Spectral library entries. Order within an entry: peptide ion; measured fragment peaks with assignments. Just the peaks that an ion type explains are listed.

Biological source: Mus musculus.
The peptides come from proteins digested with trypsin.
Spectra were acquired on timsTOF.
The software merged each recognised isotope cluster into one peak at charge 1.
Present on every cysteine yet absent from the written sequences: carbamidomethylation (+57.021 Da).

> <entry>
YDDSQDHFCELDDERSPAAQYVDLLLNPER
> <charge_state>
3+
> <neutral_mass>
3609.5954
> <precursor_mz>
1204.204
#mz | INTENSITY | annotation
401.2135 | 1 | y3
515.2559 | 1 | y4
724.2360 | 1 | b6
833.2997 | 1 | a7
854.5077 | 6 | y7
861.2947 | 4 | b7
969.5348 | 2 | y8
1008.3662 | 3 | b8
1068.6079 | 1 | y9
1231.6616 | 2 | y10
1297.4360 | 1 | b10
1359.7146 | 1 | y11
1410.5336 | 1 | b11
1430.7491 | 1 | y12
1435.6121 | 1 | b24^2
1501.7126 | 1 | y25^2
1525.5529 | 1 | b12
1640.5723 | 5 | b13
1841.9839 | 3 | y16
1971.0222 | 20 | y17
2086.0444 | 7 | y18
2201.0825 | 3 | y19
2314.1484 | 3 | y20
2379.9434 | 2 | b20
2443.2158 | 2 | y21
2603.2373 | 9 | y22
2750.3015 | 11 | y23
2887.3618 | 8 | y24
3002.3872 | 3 | y25
3217.4761 | 6 | y27
3610.5947 | 100 | precursor
ID confidence: secure, 99%